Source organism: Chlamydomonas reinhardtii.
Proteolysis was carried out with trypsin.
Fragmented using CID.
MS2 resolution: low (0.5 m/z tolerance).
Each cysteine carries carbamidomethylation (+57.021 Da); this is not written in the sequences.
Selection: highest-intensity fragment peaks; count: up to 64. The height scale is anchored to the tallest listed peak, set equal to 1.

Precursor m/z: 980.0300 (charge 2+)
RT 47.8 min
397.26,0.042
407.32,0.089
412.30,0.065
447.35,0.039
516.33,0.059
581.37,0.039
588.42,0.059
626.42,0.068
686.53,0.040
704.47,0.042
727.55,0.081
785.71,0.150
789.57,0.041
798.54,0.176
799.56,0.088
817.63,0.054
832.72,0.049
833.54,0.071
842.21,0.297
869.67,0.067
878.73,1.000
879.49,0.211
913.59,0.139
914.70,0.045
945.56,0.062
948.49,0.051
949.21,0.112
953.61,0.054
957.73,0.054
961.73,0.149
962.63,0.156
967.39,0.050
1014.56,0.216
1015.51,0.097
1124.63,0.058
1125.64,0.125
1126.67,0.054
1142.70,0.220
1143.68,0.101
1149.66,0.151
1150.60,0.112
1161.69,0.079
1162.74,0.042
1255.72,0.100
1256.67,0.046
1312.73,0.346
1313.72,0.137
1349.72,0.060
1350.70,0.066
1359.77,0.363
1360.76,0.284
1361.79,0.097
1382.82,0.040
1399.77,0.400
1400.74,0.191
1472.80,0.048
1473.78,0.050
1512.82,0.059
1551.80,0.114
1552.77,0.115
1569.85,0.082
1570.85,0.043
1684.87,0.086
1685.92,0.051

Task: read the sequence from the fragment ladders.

Precursor (2+) at m/z 980.0300: neutral mass 1958.045 Da.

y ladder as read from the C-terminus, with water plus a proton (19.018) as the base:
y ion 412.30: +393.28 = a stretch of undetermined residues
y ion 626.42: +214.12 = perhaps D + V, or L/I + T (order unknown)
y ion 727.55: +101.13 = T
y ion 798.54: +70.99 = A
y ion 913.59: +115.05 = D
y ion 1014.56: +100.97 = T
y ion 1142.70: +128.14 = K/Q
y ion 1255.72: +113.02 = L/I
y ion 1312.73: +57.01 = G
y ion 1399.77: +87.04 = S
y ion 1512.82: +113.05 = L/I
y ion 1569.85: +57.03 = G
Taking the last y ion from MH+ leaves 389.20 = a stretch of undetermined residues

The b series goes from the N-terminus, and its starting value is a proton (1.007):
b ion 447.35: +446.34 = a stretch of undetermined residues
b ion 704.47: +257.12 = perhaps A + W, or C(+57.02) + P, or E + K/Q, or R + T (order unknown)
b ion 817.63: +113.16 = L/I
b ion 945.56: +127.93 = K/Q
b ion 1161.69: +216.13 = perhaps D + T, or E + S (order unknown)
b ion 1684.87: +523.18 = a stretch of undetermined residues
Between the last b ion and the whole peptide (MH+ - H2O): 256.17 = maybe K/Q + K/Q

Between the cleavages of b 1684.87 and y 412.30, by the precursor mass: 137.11 = H

These steps get as far as [389.20 Da]GLSGL(K/Q)TDAT[214.12 Da]H[256.17 Da], leaving the gaps open. Mass does not tell L from I, so L stands for either.

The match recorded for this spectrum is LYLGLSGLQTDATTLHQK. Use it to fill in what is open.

389.20: LYL, 389.231 by calculation
214.12: TL, 214.132 by calculation
256.17: QK, 256.154 by calculation
Peptide mass: 1958.047 Da (calculated).

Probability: 0.99
Interpreted peaks: 412.30 (y(3)+), 447.35 (b(4)+), 626.42 (y(5)+), 686.53 (b(7)-H2O+), 704.47 (b(7)+), 727.55 (y(6)+), 785.71 (y(15)++), 789.57 (a(8)+), 798.54 (y(7)+), 817.63 (b(8)+), 842.21 (y(16)++), 913.59 (y(8)+), 914.70 (y(8)+ 13C), 945.56 (b(9)+), 1014.56 (y(9)+), 1015.51 (y(9)+ 13C), 1124.63 (y(10)-H2O+), 1125.64 (y(10)-NH3+), 1126.67 (y(10)-NH3+ 13C), 1142.70 (y(10)+), 1161.69 (b(11)+), 1162.74 (b(11)+ 13C), 1255.72 (y(11)+), 1256.67 (y(11)+ 13C), 1312.73 (y(12)+), 1313.72 (y(12)+ 13C), 1382.82 (y(13)-NH3+), 1399.77 (y(13)+), 1400.74 (y(13)+ 13C), 1512.82 (y(14)+), 1551.80 (y(15)-H2O+), 1552.77 (y(15)-H2O+ 13C), 1569.85 (y(15)+), 1570.85 (y(15)+ 13C), 1684.87 (b(16)+), 1685.92 (b(16)+ 13C)